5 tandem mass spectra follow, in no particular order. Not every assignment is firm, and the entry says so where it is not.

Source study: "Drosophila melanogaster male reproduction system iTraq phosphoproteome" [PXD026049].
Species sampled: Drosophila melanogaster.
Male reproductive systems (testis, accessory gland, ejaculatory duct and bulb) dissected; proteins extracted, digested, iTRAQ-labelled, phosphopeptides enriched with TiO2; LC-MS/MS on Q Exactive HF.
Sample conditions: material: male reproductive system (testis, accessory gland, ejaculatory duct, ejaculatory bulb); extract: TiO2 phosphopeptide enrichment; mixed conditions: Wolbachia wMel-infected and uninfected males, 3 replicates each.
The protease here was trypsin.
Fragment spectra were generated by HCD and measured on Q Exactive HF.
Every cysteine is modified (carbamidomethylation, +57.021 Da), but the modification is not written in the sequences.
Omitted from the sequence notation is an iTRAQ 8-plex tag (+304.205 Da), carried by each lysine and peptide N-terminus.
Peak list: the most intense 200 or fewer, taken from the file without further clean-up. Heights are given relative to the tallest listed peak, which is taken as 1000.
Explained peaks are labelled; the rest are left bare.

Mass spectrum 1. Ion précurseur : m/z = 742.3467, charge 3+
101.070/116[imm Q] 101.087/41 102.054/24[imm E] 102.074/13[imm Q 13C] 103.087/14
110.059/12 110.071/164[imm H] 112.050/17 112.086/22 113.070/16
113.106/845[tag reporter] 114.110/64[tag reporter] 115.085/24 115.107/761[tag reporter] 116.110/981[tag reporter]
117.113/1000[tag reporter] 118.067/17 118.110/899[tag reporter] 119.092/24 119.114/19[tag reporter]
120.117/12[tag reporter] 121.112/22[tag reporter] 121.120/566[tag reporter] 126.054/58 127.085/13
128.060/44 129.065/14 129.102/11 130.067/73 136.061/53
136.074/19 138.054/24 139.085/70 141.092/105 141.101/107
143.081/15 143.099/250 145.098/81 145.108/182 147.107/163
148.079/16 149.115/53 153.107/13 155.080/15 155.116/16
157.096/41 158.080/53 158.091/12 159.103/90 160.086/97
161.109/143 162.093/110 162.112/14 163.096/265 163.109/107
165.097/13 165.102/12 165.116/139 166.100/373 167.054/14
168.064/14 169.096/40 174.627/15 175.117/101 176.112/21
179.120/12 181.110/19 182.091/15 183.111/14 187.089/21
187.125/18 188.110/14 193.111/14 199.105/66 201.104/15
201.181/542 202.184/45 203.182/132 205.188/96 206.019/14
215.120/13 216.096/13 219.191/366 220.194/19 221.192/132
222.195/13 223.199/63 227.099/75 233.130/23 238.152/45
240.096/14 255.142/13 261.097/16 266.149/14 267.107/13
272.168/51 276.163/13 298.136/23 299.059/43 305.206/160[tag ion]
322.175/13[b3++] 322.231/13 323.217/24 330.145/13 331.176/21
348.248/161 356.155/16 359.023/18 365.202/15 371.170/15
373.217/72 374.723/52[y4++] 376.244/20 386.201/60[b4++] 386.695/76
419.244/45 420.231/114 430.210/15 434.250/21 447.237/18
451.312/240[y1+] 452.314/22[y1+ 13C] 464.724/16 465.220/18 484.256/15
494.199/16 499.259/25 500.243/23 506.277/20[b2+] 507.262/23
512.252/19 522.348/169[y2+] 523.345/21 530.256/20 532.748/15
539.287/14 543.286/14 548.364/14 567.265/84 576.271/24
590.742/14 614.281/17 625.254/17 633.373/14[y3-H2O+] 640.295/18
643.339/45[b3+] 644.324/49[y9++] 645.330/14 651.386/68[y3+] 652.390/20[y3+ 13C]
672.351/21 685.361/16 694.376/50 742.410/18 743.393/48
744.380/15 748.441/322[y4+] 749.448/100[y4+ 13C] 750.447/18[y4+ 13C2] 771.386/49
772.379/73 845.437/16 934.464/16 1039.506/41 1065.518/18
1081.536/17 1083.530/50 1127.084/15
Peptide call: NSHQS[Phospho]S[Phospho]ATSLPEAK
Certainty: 20%
Could also be: NSHQS[Phospho]SAT[Phospho]SLPEAK, probability 20%; NSHQS[Phospho]SATS[Phospho]LPEAK, probability 15%; NSHQSS[Phospho]ATS[Phospho]LPEAK, probability 10%

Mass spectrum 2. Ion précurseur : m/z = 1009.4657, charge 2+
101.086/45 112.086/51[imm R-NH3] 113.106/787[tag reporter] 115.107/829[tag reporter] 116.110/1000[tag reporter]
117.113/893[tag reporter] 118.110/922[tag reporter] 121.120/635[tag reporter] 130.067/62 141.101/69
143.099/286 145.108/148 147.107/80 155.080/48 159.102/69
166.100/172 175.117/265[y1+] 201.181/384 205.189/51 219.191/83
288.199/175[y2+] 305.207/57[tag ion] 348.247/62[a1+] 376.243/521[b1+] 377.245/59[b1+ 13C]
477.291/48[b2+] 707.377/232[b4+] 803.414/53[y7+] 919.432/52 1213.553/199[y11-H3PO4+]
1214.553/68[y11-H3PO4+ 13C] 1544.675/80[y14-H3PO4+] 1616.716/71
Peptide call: ATTEPDS[Phospho]EGSIEELR
Certainty: 90%
Could also be: none found
Modified residues: phosphorylation on S7
Bonds covered: 6 of 14

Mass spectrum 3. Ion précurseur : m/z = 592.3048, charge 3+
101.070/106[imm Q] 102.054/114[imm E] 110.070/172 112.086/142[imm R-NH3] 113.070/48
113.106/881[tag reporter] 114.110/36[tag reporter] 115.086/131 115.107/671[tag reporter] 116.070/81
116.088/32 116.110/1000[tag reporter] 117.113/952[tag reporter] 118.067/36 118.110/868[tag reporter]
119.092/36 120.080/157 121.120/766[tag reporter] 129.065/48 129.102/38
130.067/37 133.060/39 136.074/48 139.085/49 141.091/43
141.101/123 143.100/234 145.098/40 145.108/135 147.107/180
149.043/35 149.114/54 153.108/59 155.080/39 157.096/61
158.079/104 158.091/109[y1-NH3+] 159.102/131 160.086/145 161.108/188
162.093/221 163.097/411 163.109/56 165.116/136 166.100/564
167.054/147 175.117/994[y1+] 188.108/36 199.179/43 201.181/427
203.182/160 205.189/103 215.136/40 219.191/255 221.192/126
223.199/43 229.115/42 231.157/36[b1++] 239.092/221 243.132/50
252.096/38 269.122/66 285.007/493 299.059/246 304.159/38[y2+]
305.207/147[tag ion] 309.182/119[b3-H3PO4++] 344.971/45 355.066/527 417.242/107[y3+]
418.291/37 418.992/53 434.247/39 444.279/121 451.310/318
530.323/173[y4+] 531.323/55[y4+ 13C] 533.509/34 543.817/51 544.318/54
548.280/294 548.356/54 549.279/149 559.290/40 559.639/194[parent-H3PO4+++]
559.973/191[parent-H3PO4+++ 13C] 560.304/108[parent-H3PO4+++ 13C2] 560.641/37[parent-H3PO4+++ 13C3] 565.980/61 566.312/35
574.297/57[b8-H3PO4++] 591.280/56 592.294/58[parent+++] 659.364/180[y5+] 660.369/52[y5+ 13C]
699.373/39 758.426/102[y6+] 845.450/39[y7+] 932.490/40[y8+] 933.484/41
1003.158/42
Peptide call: RSS[Phospho]QSSVEIIER
Certainty: 90%
Could also be: none found
Modified residues: phosphorylation on S3
Bonds covered: 9 of 11

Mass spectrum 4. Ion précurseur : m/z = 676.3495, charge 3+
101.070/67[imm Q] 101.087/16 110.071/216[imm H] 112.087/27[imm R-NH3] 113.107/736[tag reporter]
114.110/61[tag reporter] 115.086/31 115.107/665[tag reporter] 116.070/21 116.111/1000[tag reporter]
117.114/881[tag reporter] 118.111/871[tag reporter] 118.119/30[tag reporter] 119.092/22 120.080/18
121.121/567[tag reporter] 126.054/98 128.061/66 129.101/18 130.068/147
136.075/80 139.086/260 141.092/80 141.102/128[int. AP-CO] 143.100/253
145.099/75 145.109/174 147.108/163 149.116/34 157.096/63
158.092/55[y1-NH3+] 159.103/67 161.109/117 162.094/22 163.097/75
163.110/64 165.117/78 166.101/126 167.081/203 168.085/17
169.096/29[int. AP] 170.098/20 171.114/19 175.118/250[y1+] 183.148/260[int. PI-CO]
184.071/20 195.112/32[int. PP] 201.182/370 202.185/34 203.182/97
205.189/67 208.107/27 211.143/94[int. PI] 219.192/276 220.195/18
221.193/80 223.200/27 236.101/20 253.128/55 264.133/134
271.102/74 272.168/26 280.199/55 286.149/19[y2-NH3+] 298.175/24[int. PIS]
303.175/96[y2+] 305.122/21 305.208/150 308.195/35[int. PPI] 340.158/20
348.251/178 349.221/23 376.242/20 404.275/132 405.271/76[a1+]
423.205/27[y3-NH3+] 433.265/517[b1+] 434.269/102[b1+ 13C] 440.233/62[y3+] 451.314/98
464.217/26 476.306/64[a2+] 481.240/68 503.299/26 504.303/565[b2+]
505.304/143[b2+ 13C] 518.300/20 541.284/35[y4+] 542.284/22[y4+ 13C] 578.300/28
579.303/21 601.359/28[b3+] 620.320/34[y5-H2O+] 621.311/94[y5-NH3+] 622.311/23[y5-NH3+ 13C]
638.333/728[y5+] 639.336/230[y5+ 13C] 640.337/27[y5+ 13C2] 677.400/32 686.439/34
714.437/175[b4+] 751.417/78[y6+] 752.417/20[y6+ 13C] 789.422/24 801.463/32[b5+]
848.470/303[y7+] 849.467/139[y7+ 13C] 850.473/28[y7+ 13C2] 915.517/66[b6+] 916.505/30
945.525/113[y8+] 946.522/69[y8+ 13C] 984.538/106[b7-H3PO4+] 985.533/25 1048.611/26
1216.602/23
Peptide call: QAPISNS[Phospho]PPIPTHQR
Certainty: 99%
Could also be: none found
Modified residues: phosphorylation on S7
Bonds covered: 14 of 14

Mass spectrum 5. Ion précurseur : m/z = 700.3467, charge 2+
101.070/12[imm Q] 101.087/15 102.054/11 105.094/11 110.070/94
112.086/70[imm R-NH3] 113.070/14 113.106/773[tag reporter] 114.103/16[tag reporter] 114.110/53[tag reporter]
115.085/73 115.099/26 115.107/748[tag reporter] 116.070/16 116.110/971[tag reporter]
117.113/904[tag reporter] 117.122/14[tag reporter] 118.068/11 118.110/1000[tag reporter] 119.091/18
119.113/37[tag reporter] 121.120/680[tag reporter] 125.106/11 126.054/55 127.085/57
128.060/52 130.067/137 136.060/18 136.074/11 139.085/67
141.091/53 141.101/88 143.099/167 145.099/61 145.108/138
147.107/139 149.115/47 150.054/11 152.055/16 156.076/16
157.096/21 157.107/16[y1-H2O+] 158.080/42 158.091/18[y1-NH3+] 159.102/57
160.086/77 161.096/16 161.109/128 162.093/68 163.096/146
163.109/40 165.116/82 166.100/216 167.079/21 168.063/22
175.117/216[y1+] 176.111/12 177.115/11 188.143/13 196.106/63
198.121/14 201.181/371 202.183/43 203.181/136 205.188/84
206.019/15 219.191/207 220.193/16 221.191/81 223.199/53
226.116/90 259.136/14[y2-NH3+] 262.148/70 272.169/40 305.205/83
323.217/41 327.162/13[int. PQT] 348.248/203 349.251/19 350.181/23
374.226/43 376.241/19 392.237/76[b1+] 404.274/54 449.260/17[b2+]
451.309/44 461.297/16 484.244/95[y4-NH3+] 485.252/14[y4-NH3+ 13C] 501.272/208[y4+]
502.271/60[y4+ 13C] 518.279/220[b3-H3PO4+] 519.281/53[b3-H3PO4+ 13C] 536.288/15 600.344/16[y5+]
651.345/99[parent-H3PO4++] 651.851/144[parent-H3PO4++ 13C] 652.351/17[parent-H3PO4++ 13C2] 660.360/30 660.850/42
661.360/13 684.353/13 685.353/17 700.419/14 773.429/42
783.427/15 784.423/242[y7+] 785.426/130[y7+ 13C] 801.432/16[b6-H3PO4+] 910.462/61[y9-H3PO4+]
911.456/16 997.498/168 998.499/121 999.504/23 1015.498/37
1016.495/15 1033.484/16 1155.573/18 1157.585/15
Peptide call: SGS[Phospho]PSVPQTR
Certainty: 98%
Could also be: none found
Modified residues: phosphorylation on S3
Bonds covered: 6 of 9